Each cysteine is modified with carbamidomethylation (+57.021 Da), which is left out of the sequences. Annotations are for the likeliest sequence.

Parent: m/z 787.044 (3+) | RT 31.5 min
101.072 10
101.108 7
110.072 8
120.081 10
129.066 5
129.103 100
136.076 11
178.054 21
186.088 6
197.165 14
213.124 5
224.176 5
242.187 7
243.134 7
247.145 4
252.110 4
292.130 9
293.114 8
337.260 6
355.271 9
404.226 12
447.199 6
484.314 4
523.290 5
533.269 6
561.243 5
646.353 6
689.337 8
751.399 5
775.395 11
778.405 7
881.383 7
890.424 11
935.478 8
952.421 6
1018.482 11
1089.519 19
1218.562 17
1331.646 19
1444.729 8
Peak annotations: 447.199 is y3, 561.243 is y4, 689.337 is y5, 935.478 is y7, 775.395 is y14++, 881.383 is b9, 952.421 is b10, 1089.519 is b21++, 292.130 is y2-H2O, 293.114 is y2-NH3, 101.108 is a1, 101.072 is Imm-Q, 110.072 is Imm-H, 120.081 is Imm-F, 136.076 is Imm-Y
Candidates:
  KYEGGMGSAAGQSSLFVKNHQY (fairly confident, 90%)
Calculated monoisotopic mass: 2358.1063 Da
Bonds covered: 8 of 21
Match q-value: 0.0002
Organism: Macrostomum lignano
Measured neutral mass: 2358.110 Da
Order taken from the database: K1-S8, G11-L15, F16-V17, H20-Q21
Another precursor seems to contribute: KLLEAQDELESARA, 2+, precursor 786.92. Ions: 242.187 is b2, 355.271 is b3, 404.226 is y4, 484.314 is b4, 533.269 is y5, 646.353 is y6, 890.424 is y8, 1018.482 is y9, 1218.562 is y11, 1331.646 is y12, 1444.729 is y13

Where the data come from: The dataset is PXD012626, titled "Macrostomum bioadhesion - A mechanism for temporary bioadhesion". The sample was sourced from Macrostomum lignano. Experimental condition: strain: DV1; material: tail tissue; extract: deglycosylated. The digesting enzyme was Lys-N. Instrument = Q Exactive; fragmentation = HCD.